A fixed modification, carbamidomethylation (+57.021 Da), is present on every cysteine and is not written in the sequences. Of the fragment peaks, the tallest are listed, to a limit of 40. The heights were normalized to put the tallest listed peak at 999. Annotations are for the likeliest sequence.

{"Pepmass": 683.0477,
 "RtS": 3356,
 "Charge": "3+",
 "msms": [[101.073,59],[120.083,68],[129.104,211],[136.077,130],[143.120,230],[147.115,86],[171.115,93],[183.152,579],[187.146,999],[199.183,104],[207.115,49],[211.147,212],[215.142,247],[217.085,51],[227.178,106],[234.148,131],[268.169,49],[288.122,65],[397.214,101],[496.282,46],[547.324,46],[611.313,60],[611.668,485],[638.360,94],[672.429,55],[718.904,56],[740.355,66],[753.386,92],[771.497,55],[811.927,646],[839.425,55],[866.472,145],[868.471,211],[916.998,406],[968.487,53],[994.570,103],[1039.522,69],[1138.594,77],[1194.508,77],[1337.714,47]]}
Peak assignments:
  147.115 y1
  234.148 y2
  638.360 y6
  753.386 y7
  866.472 y8
  994.570 y9
  547.324 y10²⁺
  1337.714 y12
  811.927 y15²⁺
  868.471 y16²⁺
  916.998 y17²⁺
  611.668 y17³⁺
  215.142 b2
  129.104 y1-H2O
  187.146 a2
  143.120 int IG-CO
  171.115 int IG
  183.152 int LP-CO
  211.147 int LP
  268.169 int PIG
  397.214 int PIGE
  496.282 int PIGEV
  611.313 int PIGEVD
  120.083 immonium F
Peptide call: TLPIGEVDEVKLDSFGLSK 99%
Monoisotopic mass: 2046.0885 Da; Precursor error: +16.0 ppm; Explained intensity: 83%; Bonds covered: 11 of 18; Organism: Carnobacterium maltaromaticum; Stretches of unproven order: T1-L2, G5-V7, D8-E9, S14-L17

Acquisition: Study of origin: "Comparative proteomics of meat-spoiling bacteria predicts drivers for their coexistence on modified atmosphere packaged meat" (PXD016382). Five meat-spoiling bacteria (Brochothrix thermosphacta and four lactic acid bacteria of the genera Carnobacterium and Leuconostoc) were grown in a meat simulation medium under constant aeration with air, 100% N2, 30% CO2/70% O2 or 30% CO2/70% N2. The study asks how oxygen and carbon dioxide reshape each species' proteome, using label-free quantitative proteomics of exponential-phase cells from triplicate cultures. Experimental condition: material: bacterial cells; medium: meat simulation medium; time: exponential growth phase. enzyme=trypsin. The measurements used Q Exactive HF-X as the mass spectrometer and HCD for fragmentation.